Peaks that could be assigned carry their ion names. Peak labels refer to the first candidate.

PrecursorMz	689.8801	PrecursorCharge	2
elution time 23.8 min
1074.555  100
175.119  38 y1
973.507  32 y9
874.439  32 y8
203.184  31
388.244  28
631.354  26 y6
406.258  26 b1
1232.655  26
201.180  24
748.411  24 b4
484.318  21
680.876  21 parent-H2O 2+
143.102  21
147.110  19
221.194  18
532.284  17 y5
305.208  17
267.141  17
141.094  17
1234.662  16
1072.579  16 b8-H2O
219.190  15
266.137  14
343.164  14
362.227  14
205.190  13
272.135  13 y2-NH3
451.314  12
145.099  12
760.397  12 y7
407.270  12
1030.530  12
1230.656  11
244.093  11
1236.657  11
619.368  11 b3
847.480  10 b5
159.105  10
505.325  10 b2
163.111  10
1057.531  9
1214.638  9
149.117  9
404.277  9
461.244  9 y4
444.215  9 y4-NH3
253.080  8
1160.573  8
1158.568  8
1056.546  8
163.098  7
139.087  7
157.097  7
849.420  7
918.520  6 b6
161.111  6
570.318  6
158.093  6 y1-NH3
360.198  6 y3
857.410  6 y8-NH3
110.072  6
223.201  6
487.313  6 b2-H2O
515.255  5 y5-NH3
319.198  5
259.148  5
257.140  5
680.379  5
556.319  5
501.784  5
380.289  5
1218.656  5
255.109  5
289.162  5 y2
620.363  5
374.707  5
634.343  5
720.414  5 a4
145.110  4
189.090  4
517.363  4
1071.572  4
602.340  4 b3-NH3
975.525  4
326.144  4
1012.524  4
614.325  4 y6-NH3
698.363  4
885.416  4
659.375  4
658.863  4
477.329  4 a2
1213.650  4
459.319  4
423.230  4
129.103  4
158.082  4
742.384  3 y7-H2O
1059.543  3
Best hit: (itraq8)-TVNEVATANR 0.99
Chemical formula: C50[13C]7H99N18[15N]O20; Error: -4.5 ppm; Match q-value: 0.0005; Precursor neutral mass: 1377.746 Da; Order taken from the database: none

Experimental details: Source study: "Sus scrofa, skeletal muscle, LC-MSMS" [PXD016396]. The material is from Sus scrofa domesticus. Sample conditions: run type: fraction series; strain: Duroc x Landrace x Large White crossbred; material: longissimus dorsi skeletal muscle; multiplexed diets: control (1.31% lysine), lysine deficiency (0.83% lysine), lysine rescue, pooled reference; fraction: 10. Digestion enzyme: trypsin. Mass spectrometer: Orbitrap Fusion. Fragmentation method: HCD.